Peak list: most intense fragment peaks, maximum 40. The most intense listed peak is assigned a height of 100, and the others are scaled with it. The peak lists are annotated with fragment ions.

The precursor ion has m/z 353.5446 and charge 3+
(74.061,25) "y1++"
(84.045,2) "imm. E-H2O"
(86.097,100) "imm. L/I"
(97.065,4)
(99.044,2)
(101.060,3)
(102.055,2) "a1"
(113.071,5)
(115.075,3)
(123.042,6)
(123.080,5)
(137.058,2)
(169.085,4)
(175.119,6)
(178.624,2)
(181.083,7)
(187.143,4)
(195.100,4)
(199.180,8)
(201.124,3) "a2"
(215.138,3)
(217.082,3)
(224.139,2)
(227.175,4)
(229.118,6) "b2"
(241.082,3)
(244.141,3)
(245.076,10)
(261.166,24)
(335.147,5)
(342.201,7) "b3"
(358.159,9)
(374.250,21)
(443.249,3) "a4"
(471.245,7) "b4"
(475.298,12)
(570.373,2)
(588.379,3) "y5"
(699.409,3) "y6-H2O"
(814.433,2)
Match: (+42.01)-SVIENAKKK
Match probability: 40%

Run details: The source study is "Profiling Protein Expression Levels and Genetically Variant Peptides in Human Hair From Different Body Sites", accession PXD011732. organism=Homo sapiens. Proteolysis was carried out with trypsin. Note that the data were acquired on Q Exactive with HCD fragmentation.